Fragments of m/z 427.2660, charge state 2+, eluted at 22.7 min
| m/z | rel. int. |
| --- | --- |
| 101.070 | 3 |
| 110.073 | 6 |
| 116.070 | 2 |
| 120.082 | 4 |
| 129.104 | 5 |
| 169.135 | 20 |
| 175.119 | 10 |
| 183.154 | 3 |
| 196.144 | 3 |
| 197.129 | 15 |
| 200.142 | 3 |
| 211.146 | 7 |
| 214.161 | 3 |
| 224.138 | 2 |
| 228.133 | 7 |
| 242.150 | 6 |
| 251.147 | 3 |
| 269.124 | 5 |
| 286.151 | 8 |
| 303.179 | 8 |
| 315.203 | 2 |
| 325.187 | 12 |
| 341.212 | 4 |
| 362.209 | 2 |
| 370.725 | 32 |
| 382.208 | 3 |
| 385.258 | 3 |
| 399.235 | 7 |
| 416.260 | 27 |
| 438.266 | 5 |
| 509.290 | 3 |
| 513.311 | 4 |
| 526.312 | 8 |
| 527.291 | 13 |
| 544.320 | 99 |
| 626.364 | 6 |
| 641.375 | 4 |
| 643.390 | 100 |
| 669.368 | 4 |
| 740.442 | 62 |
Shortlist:
#1 LPVQLQR | 90%
#2 IPVQLQR | 10%
Mass alone cannot separate the I and L versions.
Mods: none | Bonds covered: 6 of 6 | Neutral mass: 852.517 Da | Residues whose order the peaks leave open: none
Fragment assignments (first sequence): {"101.070": "imm(Q)", "169.135": "int. PV-CO", "175.119": "y1", "197.129": "int. PV", "211.146": "b2", "228.133": "int. VQ", "242.150": "int. QL", "286.151": "y2-NH3", "303.179": "y2", "325.187": "int. PVQ", "362.209": "y6-NH3++", "370.725": "y6++", "399.235": "y3-NH3", "416.260": "y3", "438.266": "b4", "526.312": "y4-H2O", "527.291": "y4-NH3", "544.320": "y4", "626.364": "y5-NH3", "643.390": "y5", "740.442": "y6"}

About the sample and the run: The sample derives from Oryctolagus cuniculus cuniculus. Conditions of this sample: strain: paternal line R; material: spermatozoa. Digest: trypsin. The data come from TripleTOF 5600.